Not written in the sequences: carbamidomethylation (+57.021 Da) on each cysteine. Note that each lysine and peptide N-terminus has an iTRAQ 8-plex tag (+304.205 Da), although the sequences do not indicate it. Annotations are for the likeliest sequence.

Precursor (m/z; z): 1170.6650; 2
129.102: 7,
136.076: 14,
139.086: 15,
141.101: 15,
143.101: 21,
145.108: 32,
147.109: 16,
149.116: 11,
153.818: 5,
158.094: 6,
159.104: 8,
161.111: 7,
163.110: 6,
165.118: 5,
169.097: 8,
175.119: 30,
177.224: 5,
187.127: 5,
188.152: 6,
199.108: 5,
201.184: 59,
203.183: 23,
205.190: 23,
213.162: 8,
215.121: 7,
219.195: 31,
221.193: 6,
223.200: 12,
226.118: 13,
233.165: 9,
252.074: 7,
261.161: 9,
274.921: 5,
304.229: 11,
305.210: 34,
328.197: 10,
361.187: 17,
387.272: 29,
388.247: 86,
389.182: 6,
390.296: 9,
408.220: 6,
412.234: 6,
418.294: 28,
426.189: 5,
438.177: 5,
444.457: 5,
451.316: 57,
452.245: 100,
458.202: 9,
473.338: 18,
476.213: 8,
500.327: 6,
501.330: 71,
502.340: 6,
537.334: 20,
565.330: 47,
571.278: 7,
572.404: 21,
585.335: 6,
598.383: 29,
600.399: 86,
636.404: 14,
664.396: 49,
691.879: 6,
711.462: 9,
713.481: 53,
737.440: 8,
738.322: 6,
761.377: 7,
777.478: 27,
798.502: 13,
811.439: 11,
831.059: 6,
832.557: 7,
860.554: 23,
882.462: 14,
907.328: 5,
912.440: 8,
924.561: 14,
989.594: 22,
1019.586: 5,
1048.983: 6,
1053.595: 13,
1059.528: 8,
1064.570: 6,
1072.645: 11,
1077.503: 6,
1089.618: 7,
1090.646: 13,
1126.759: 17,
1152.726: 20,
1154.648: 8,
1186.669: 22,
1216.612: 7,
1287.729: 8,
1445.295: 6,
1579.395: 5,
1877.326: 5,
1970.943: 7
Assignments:
* 451.316 = y1+ +K
* 598.383 = y2+ +F
* 711.462 = y3+ +L
* 798.502 = y4+ +S
* 1089.618 = y7+ +AGY
* 1186.669 = y8+ +P
* 1287.729 = y9+ +T
* 452.245 = b1+ +M[Oxidation]
* 565.330 = b2+ +L
* 664.396 = b3+ +V
* 777.478 = b4+ +L
* 924.561 = b5+ +F
* 1053.595 = b6+ +E
* 1154.648 = b7+ +T
* 585.335 = y8-NH3++
* 501.330 = b2-CH4SO+
* 600.399 = b3-CH4SO+
* 713.481 = b4-CH4SO+
* 860.554 = b5-CH4SO+
* 989.594 = b6-CH4SO+
* 1090.646 = b7-CH4SO+
* 537.334 = a2+
* 636.404 = a3+
* 226.118 = internal PAG
* 389.182 = internal PAGY
* 476.213 = internal PAGYS
* 136.076 = imm. Y
* 305.210 = cleaved tag
Peptide matches:
#1 M[Oxidation]LVLFETPAGYSLFK, 0.99
Modifications: oxidation on M1 | Elemental formula: C97[13C]14H174N22[15N]2O28S | Mass error: +4.0 ppm | Cleavages seen: 12 of 14 | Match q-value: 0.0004 | Protein match: Uncharacterized protein (PTTT1_LOCUS55737, A0A8J9THD0) | Protein positions: 1-15 | Order not fixed by the main ion series: A9-Y11

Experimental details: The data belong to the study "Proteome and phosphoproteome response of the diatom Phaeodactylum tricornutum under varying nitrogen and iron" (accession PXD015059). Sample: Phaeodactylum tricornutum. Protein digestion was performed with trypsin. Instrument for these spectra: LTQ Orbitrap Velos.